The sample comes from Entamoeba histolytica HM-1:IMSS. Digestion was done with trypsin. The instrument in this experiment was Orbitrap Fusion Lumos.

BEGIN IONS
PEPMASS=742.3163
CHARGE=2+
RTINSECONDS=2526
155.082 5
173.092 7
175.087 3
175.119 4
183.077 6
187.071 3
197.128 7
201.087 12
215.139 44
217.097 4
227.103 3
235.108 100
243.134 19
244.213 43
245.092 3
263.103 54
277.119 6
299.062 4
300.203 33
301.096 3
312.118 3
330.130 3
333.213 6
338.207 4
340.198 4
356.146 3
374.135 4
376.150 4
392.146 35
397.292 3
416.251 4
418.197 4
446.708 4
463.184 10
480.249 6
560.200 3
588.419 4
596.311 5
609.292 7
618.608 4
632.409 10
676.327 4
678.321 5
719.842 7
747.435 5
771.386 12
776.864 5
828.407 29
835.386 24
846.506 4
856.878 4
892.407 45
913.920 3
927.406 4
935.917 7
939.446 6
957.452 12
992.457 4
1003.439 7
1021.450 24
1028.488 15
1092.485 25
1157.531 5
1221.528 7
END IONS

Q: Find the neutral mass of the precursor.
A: 1482.618 Da, which is the difference m/z − 1.00728 multiplied by 2.

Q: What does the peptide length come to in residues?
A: Length: 13 residues.

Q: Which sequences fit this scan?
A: DFEAEGPEEM[+15.9949]SVK
Confidence: 99%

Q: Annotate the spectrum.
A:
333.213  y3
480.249  y4
609.292  y5
835.386  y7
418.197  y7++
892.407  y8
446.708  y8++
1021.450  y9
1092.485  y10
1221.528  y11
263.103  b2
392.146  b3
463.184  b4
416.251  y4-CH4SO
771.386  y7-CH4SO
828.407  y8-CH4SO
957.452  y9-CH4SO
1003.439  y9-H2O
1028.488  y10-CH4SO
1157.531  y11-CH4SO
245.092  b2-H2O
374.135  b3-H2O
235.108  a2
155.082  int(GP)
173.092  int(EA-CO)
183.077  int(EA-H2O)
187.071  int(EG)
201.087  int(EA)
227.103  int(PE)
277.119  int(FE)
312.118  int(EAE-H2O)
330.130  int(EAE)
356.146  int(PEE)